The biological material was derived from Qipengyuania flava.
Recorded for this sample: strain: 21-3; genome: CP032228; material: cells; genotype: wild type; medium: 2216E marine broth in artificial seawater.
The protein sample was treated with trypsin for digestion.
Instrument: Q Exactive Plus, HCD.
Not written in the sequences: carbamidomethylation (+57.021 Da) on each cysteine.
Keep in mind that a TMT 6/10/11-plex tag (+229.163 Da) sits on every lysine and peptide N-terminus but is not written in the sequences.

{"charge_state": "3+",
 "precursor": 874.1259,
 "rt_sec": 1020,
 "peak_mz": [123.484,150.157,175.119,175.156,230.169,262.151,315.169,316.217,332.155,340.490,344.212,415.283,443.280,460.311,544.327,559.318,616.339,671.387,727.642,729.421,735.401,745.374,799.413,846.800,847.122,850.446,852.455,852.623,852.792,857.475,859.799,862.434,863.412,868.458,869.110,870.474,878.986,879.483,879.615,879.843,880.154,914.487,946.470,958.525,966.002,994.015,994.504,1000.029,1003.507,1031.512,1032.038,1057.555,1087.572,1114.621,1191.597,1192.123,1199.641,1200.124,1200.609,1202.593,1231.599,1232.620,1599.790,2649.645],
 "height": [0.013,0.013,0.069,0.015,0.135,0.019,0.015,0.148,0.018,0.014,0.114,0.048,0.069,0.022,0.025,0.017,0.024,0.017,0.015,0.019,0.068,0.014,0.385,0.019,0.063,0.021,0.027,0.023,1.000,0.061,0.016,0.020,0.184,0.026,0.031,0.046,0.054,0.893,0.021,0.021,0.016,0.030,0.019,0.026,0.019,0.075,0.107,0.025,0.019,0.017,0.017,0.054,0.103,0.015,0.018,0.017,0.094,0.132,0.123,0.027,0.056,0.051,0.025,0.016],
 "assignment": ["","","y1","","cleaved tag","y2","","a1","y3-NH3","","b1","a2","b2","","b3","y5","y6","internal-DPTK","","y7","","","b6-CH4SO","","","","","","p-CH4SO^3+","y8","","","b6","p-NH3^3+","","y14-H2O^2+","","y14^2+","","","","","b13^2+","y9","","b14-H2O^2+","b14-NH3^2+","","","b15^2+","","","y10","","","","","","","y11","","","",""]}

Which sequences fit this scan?
NVTM(ox)GDPTKDETQLGPLSSR 0.99

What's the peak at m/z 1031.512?
The ion at m/z 1031.512 is b15^2+, corresponding to the first 15 residues (NVTMGDPTKDETQLG), charge 2+.

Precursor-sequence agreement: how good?
m/z calculated: 874.1266. Resulting error: -0.8 ppm.